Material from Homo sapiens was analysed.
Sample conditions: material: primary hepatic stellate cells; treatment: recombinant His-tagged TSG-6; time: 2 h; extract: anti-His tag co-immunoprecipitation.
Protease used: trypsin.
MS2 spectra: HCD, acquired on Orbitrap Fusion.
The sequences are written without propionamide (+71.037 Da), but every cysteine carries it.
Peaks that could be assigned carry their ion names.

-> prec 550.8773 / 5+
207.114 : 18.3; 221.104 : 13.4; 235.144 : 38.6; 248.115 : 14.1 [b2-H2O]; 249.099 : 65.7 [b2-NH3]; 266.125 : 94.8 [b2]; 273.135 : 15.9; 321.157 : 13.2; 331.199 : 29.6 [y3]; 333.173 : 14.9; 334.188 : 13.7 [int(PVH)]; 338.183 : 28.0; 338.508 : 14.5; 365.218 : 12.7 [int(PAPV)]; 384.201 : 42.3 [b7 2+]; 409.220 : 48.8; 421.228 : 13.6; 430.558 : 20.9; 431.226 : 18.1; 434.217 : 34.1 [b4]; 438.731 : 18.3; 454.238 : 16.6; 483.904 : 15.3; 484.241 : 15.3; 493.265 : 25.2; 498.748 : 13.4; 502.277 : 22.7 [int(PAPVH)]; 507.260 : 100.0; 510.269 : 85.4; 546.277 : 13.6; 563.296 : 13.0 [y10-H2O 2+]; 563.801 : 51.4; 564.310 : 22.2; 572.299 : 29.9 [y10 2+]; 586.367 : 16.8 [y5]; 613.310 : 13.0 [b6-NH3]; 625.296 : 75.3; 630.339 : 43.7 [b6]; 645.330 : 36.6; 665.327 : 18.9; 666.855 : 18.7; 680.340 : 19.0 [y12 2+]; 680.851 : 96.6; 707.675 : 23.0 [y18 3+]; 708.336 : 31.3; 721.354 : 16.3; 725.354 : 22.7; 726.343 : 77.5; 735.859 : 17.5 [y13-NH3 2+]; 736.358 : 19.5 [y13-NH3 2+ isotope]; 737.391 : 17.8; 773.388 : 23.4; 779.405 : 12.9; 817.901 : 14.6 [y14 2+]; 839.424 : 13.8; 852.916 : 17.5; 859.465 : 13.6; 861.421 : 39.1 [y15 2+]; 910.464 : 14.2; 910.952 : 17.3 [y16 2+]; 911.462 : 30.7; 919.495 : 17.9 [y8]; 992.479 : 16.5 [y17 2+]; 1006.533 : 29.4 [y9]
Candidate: HQPAPVHYVSFQSEHSAFDRVPSK
Posterior probability: 99%
Elemental formula: C124H180N36O36
Error: +5.1 ppm
From protein: Supervillin (SVIL, O95425)
Location: 332-355
Protein's organism: Homo sapiens
Order not shown by the fragments: H1-Q2, P3-A4, P5-V6, F11-Q12, S13-E14, A17-D19, R20-V21, P22-K24